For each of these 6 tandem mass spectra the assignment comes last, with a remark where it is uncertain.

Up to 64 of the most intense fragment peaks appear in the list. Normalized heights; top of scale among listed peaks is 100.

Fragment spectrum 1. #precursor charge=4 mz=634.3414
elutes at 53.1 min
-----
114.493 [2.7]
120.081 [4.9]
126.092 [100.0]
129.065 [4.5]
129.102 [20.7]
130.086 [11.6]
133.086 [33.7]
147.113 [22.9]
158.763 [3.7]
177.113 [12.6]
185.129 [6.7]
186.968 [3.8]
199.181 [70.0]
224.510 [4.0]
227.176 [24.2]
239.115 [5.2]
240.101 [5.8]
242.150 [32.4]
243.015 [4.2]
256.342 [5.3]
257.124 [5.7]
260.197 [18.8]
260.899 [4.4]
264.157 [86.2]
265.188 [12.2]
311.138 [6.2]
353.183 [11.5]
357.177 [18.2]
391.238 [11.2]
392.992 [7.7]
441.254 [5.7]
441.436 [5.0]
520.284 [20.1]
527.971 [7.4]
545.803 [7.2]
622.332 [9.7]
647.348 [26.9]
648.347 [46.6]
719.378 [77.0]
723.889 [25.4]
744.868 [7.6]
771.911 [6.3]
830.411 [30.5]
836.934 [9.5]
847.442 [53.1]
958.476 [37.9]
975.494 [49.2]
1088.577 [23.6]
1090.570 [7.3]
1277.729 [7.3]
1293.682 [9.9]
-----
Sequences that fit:
  [Acetyl]-HKDLQQQLVDAKLQQAQEMLK (about even, 55%)
  HKDLQQQLVDAK[Acetyl]LQQAQEMLK (less likely, 35%)
Positional isomers that this scan does not fully resolve.
Assignments, assuming the first:
-----
114.493 [2.7] "unknown"
120.081 [4.9] "unknown"
126.092 [100.0] "unknown"
129.065 [4.5] "unknown"
129.102 [20.7] "y1-18"
130.086 [11.6] "y1-17"
133.086 [33.7] "unknown"
147.113 [22.9] "y1"
158.763 [3.7] "unknown"
177.113 [12.6] "unknown"
185.129 [6.7] "unknown"
186.968 [3.8] "unknown"
199.181 [70.0] "unknown"
224.510 [4.0] "unknown"
227.176 [24.2] "unknown"
239.115 [5.2] "unknown"
240.101 [5.8] "unknown"
242.150 [32.4] "int LQ"
243.015 [4.2] "unknown"
256.342 [5.3] "unknown"
257.124 [5.7] "int QQ"
260.197 [18.8] "y2"
260.899 [4.4] "unknown"
264.157 [86.2] "unknown"
265.188 [12.2] "unknown"
311.138 [6.2] "unknown"
353.183 [11.5] "unknown"
357.177 [18.2] "int DLQ"
391.238 [11.2] "y3"
392.992 [7.7] "unknown"
441.254 [5.7] "unknown"
441.436 [5.0] "unknown"
520.284 [20.1] "y4"
527.971 [7.4] "unknown"
545.803 [7.2] "unknown"
622.332 [9.7] "unknown"
647.348 [26.9] "unknown"
648.347 [46.6] "y5"
719.378 [77.0] "y6"
723.889 [25.4] "b12^2"
744.868 [7.6] "unknown"
771.911 [6.3] "b13-17^2"
830.411 [30.5] "y7-17"
836.934 [9.5] "unknown"
847.442 [53.1] "y7"
958.476 [37.9] "y8-17"
975.494 [49.2] "y8"
1088.577 [23.6] "y9"
1090.570 [7.3] "unknown"
1277.729 [7.3] "unknown"
1293.682 [9.9] "unknown"
-----

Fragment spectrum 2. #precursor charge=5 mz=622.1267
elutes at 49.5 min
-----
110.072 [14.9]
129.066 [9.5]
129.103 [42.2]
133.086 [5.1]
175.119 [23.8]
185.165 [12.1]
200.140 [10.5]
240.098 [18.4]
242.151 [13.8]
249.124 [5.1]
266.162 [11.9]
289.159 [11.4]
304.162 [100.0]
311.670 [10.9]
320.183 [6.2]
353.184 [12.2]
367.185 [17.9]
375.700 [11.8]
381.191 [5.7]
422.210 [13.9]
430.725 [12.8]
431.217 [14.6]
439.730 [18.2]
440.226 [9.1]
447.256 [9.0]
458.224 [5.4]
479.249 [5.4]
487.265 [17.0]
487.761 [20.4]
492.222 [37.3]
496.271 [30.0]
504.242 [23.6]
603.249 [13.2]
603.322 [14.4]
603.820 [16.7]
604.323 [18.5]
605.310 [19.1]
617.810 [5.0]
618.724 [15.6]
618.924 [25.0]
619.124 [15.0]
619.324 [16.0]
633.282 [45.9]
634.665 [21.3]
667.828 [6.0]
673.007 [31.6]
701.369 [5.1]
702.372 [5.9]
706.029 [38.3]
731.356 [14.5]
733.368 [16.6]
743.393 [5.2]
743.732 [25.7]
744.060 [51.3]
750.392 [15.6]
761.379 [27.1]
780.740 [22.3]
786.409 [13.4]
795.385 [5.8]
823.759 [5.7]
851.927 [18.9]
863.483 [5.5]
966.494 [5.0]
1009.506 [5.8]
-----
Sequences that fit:
  HKDLQQQLVDAKLQQAQEMLKEAEER (almost certain, 99%)
Assignments:
-----
110.072 [14.9] "immonium H"
129.066 [9.5] "unknown"
129.103 [42.2] "unknown"
133.086 [5.1] "unknown"
175.119 [23.8] "y1"
185.165 [12.1] "unknown"
200.140 [10.5] "int AK"
240.098 [18.4] "unknown"
242.151 [13.8] "int LQ"
249.124 [5.1] "unknown"
266.162 [11.9] "b2"
289.159 [11.4] "unknown"
304.162 [100.0] "y2"
311.670 [10.9] "b5^2"
320.183 [6.2] "unknown"
353.184 [12.2] "unknown"
367.185 [17.9] "b6-17^2"
375.700 [11.8] "b6^2"
381.191 [5.7] "b3"
422.210 [13.9] "unknown"
430.725 [12.8] "b7-18^2"
431.217 [14.6] "b7-17^2"
439.730 [18.2] "b7^2"
440.226 [9.1] "unknown"
447.256 [9.0] "unknown"
458.224 [5.4] "int KEAE"
479.249 [5.4] "unknown"
487.265 [17.0] "b8-18^2"
487.761 [20.4] "b8-17^2"
492.222 [37.3] "unknown"
496.271 [30.0] "b8^2"
504.242 [23.6] "y4"
603.249 [13.2] "unknown"
603.322 [14.4] "b10^2"
603.820 [16.7] "b10^2 iso1"
604.323 [18.5] "b5-18"
605.310 [19.1] "b5-17"
617.810 [5.0] "unknown"
618.724 [15.6] "precursor-17^5"
618.924 [25.0] "precursor-17^5 iso1"
619.124 [15.0] "precursor-17^5 iso2"
619.324 [16.0] "precursor-17^5 iso3"
633.282 [45.9] "y5"
634.665 [21.3] "y16^3"
667.828 [6.0] "unknown"
673.007 [31.6] "y17^3"
701.369 [5.1] "b18^3"
702.372 [5.9] "unknown"
706.029 [38.3] "y18^3"
731.356 [14.5] "y12^2"
733.368 [16.6] "b6-17"
743.393 [5.2] "unknown"
743.732 [25.7] "y19^3"
744.060 [51.3] "y19^3 iso1"
750.392 [15.6] "b6"
761.379 [27.1] "y6"
780.740 [22.3] "unknown"
786.409 [13.4] "y20^3"
795.385 [5.8] "y13^2"
823.759 [5.7] "unknown"
851.927 [18.9] "y14^2"
863.483 [5.5] "unknown"
966.494 [5.0] "unknown"
1009.506 [5.8] "unknown"
-----

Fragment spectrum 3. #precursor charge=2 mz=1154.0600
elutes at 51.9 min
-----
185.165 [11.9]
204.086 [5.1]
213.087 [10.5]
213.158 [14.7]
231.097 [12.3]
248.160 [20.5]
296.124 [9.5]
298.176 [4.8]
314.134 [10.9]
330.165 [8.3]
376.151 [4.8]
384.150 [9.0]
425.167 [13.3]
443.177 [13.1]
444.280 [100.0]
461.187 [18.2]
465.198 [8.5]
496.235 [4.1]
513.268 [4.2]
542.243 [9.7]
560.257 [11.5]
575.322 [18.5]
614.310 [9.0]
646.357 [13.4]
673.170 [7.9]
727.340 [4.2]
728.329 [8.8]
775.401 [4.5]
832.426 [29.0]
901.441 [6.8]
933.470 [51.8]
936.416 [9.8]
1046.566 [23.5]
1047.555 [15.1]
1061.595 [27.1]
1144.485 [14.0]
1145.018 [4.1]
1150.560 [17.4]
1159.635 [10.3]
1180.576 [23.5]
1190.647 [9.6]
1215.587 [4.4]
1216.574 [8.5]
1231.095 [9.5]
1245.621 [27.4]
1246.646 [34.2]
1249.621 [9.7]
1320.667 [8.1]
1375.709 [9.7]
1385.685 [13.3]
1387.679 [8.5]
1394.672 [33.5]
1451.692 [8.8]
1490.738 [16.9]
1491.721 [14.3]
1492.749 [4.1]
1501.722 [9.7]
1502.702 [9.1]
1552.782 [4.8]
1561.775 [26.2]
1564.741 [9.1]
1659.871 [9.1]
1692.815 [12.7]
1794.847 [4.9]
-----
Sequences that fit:
  VLEGNTMADESLITGEAMPVTK at M+1 (highly likely, 90%)
Assignments:
-----
185.165 [11.9] "a2"
204.086 [5.1] "unknown"
213.087 [10.5] "unknown"
213.158 [14.7] "b2"
231.097 [12.3] "unknown"
248.160 [20.5] "y2"
296.124 [9.5] "unknown"
298.176 [4.8] "int PVT"
314.134 [10.9] "unknown"
330.165 [8.3] "int ESL"
376.151 [4.8] "unknown"
384.150 [9.0] "unknown"
425.167 [13.3] "unknown"
443.177 [13.1] "unknown"
444.280 [100.0] "y4"
461.187 [18.2] "unknown"
465.198 [8.5] "unknown"
496.235 [4.1] "b5-17"
513.268 [4.2] "b5"
542.243 [9.7] "unknown"
560.257 [11.5] "unknown"
575.322 [18.5] "y5"
614.310 [9.0] "b6"
646.357 [13.4] "y6"
673.170 [7.9] "unknown"
727.340 [4.2] "b7-18"
728.329 [8.8] "b7-17"
775.401 [4.5] "y7"
832.426 [29.0] "y8"
901.441 [6.8] "unknown"
933.470 [51.8] "y9"
936.416 [9.8] "unknown"
1046.566 [23.5] "unknown"
1047.555 [15.1] "unknown"
1061.595 [27.1] "unknown"
1144.485 [14.0] "unknown"
1145.018 [4.1] "unknown"
1150.560 [17.4] "unknown"
1159.635 [10.3] "y11"
1180.576 [23.5] "unknown"
1190.647 [9.6] "unknown"
1215.587 [4.4] "unknown"
1216.574 [8.5] "unknown"
1231.095 [9.5] "unknown"
1245.621 [27.4] "unknown"
1246.646 [34.2] "unknown"
1249.621 [9.7] "unknown"
1320.667 [8.1] "unknown"
1375.709 [9.7] "y13"
1385.685 [13.3] "unknown"
1387.679 [8.5] "unknown"
1394.672 [33.5] "unknown"
1451.692 [8.8] "unknown"
1490.738 [16.9] "y14"
1491.721 [14.3] "unknown"
1492.749 [4.1] "unknown"
1501.722 [9.7] "unknown"
1502.702 [9.1] "unknown"
1552.782 [4.8] "unknown"
1561.775 [26.2] "y15"
1564.741 [9.1] "unknown"
1659.871 [9.1] "unknown"
1692.815 [12.7] "y16"
1794.847 [4.9] "unknown"
-----

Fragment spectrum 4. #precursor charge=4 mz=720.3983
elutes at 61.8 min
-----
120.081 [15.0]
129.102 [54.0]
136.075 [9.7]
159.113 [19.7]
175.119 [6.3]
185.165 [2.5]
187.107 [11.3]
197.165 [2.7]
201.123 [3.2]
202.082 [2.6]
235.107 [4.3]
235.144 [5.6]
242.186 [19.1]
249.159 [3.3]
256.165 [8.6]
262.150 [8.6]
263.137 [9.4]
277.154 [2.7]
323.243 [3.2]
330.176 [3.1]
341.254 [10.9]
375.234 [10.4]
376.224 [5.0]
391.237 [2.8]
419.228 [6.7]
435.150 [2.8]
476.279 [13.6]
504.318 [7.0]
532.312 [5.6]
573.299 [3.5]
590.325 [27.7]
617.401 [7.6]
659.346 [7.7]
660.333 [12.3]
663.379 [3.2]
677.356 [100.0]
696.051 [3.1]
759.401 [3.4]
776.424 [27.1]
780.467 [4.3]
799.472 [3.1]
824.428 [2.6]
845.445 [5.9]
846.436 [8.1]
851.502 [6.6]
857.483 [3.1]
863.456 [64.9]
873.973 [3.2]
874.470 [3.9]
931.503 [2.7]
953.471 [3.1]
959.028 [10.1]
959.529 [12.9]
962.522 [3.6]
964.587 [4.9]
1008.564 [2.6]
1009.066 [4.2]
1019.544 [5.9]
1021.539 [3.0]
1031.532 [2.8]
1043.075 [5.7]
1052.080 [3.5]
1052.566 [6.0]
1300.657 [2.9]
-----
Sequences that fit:
  IKVYIYALKKYVDDFGVSVSNTISR (almost certain, 98%)
Assignments:
-----
120.081 [15.0] "immonium F"
129.102 [54.0] "unknown"
136.075 [9.7] "immonium Y"
159.113 [19.7] "int VS-28"
175.119 [6.3] "y1"
185.165 [2.5] "unknown"
187.107 [11.3] "int VS"
197.165 [2.7] "unknown"
201.123 [3.2] "int IS"
202.082 [2.6] "int SN"
235.107 [4.3] "int YA"
235.144 [5.6] "int VY-28"
242.186 [19.1] "b2"
249.159 [3.3] "int YI-28"
256.165 [8.6] "unknown"
262.150 [8.6] "y2"
263.137 [9.4] "int VY"
277.154 [2.7] "int YI"
323.243 [3.2] "b3-18"
330.176 [3.1] "y6-18^2"
341.254 [10.9] "b3"
375.234 [10.4] "y3"
376.224 [5.0] "int VYI"
391.237 [2.8] "unknown"
419.228 [6.7] "unknown"
435.150 [2.8] "int DDFG"
476.279 [13.6] "y4"
504.318 [7.0] "b4"
532.312 [5.6] "unknown"
573.299 [3.5] "y5-17"
590.325 [27.7] "y5"
617.401 [7.6] "b5"
659.346 [7.7] "y6-18"
660.333 [12.3] "y6-17"
663.379 [3.2] "unknown"
677.356 [100.0] "y6"
696.051 [3.1] "unknown"
759.401 [3.4] "y7-17"
776.424 [27.1] "y7"
780.467 [4.3] "b6"
799.472 [3.1] "b13^2"
824.428 [2.6] "unknown"
845.445 [5.9] "y8-18"
846.436 [8.1] "y8-17"
851.502 [6.6] "b7"
857.483 [3.1] "unknown"
863.456 [64.9] "y8"
873.973 [3.2] "unknown"
874.470 [3.9] "unknown"
931.503 [2.7] "unknown"
953.471 [3.1] "unknown"
959.028 [10.1] "b16^2"
959.529 [12.9] "b16^2 iso1"
962.522 [3.6] "y9"
964.587 [4.9] "b8"
1008.564 [2.6] "b17^2"
1009.066 [4.2] "b17^2 iso1"
1019.544 [5.9] "y10"
1021.539 [3.0] "unknown"
1031.532 [2.8] "unknown"
1043.075 [5.7] "b18-18^2"
1052.080 [3.5] "b18^2"
1052.566 [6.0] "unknown"
1300.657 [2.9] "unknown"
-----

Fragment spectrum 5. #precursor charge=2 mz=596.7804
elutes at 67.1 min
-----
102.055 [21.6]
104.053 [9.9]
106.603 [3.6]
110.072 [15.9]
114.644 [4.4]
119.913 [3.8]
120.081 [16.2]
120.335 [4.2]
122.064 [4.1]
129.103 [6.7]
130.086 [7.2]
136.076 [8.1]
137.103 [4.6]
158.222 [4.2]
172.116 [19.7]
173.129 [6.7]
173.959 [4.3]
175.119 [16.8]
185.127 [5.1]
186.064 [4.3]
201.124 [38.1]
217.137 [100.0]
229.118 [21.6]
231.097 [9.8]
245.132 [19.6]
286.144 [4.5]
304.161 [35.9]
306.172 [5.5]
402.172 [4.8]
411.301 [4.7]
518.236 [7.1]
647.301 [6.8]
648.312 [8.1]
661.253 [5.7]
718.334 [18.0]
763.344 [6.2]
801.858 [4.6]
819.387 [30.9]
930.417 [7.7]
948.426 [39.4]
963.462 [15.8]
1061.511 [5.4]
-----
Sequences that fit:
  MIETAQ[Deamidated]VDER (almost certain, 99%)
Assignments:
-----
102.055 [21.6] "immonium E"
104.053 [9.9] "immonium M"
106.603 [3.6] "unknown"
110.072 [15.9] "unknown"
114.644 [4.4] "unknown"
119.913 [3.8] "unknown"
120.081 [16.2] "unknown"
120.335 [4.2] "unknown"
122.064 [4.1] "unknown"
129.103 [6.7] "unknown"
130.086 [7.2] "unknown"
136.076 [8.1] "unknown"
137.103 [4.6] "unknown"
158.222 [4.2] "unknown"
172.116 [19.7] "unknown"
173.129 [6.7] "unknown"
173.959 [4.3] "unknown"
175.119 [16.8] "y1"
185.127 [5.1] "unknown"
186.064 [4.3] "unknown"
201.124 [38.1] "int Q[Deamidated]V-28"
217.137 [100.0] "a2"
229.118 [21.6] "int Q[Deamidated]V"
231.097 [9.8] "int ET"
245.132 [19.6] "b2"
286.144 [4.5] "unknown"
304.161 [35.9] "y2"
306.172 [5.5] "unknown"
402.172 [4.8] "unknown"
411.301 [4.7] "unknown"
518.236 [7.1] "unknown"
647.301 [6.8] "y5"
648.312 [8.1] "unknown"
661.253 [5.7] "unknown"
718.334 [18.0] "y6"
763.344 [6.2] "unknown"
801.858 [4.6] "unknown"
819.387 [30.9] "y7"
930.417 [7.7] "y8-18"
948.426 [39.4] "y8"
963.462 [15.8] "unknown"
1061.511 [5.4] "y9"
-----

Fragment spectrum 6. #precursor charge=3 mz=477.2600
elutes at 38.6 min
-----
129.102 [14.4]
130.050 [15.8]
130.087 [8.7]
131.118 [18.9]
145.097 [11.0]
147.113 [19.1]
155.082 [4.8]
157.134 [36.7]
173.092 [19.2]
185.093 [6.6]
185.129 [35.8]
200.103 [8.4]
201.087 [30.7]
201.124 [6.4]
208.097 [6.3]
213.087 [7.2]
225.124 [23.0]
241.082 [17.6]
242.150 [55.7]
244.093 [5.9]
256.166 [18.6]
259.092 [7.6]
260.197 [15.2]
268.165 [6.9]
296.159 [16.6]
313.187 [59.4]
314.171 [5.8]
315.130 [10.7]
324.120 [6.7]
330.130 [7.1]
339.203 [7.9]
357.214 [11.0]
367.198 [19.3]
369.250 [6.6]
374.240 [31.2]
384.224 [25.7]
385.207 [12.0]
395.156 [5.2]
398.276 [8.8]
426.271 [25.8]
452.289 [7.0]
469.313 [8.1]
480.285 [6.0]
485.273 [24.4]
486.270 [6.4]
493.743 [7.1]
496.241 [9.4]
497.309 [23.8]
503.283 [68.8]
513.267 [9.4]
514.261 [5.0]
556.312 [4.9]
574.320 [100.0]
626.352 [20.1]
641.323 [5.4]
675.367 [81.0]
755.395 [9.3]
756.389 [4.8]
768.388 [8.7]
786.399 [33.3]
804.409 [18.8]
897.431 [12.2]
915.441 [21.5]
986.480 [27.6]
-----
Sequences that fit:
  IQALAEETAQ[Deamidated]NLK (highly likely, 90%)
Assignments:
-----
129.102 [14.4] "y1-18"
130.050 [15.8] "unknown"
130.087 [8.7] "y1-17"
131.118 [18.9] "unknown"
145.097 [11.0] "int TA-28"
147.113 [19.1] "y1"
155.082 [4.8] "int TA-18"
157.134 [36.7] "int AL-28"
173.092 [19.2] "int TA"
185.093 [6.6] "unknown"
185.129 [35.8] "int AL"
200.103 [8.4] "int QA"
201.087 [30.7] "int AE"
201.124 [6.4] "unknown"
208.097 [6.3] "unknown"
213.087 [7.2] "unknown"
225.124 [23.0] "b2-17"
241.082 [17.6] "int EE-18"
242.150 [55.7] "b2"
244.093 [5.9] "int Q[Deamidated]N"
256.166 [18.6] "int ALA"
259.092 [7.6] "int EE"
260.197 [15.2] "y2"
268.165 [6.9] "unknown"
296.159 [16.6] "b3-17"
313.187 [59.4] "b3"
314.171 [5.8] "int LAE"
315.130 [10.7] "int AQ[Deamidated]N"
324.120 [6.7] "unknown"
330.130 [7.1] "int AEE"
339.203 [7.9] "unknown"
357.214 [11.0] "y3-17"
367.198 [19.3] "unknown"
369.250 [6.6] "unknown"
374.240 [31.2] "y3"
384.224 [25.7] "int QALA"
385.207 [12.0] "int ALAE"
395.156 [5.2] "unknown"
398.276 [8.8] "a4"
426.271 [25.8] "b4"
452.289 [7.0] "unknown"
469.313 [8.1] "a5"
480.285 [6.0] "b5-17"
485.273 [24.4] "y4-18"
486.270 [6.4] "unknown"
493.743 [7.1] "y9-18^2"
496.241 [9.4] "unknown"
497.309 [23.8] "b5"
503.283 [68.8] "y4"
513.267 [9.4] "unknown"
514.261 [5.0] "unknown"
556.312 [4.9] "unknown"
574.320 [100.0] "y5"
626.352 [20.1] "b6"
641.323 [5.4] "unknown"
675.367 [81.0] "y6"
755.395 [9.3] "b7"
756.389 [4.8] "unknown"
768.388 [8.7] "unknown"
786.399 [33.3] "y7-18"
804.409 [18.8] "y7"
897.431 [12.2] "unknown"
915.441 [21.5] "y8-18"
986.480 [27.6] "y9-18"
-----

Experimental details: The analysed material came from Homo sapiens. Proteins were subjected to digestion with trypsin. The fragmentation method was HCD.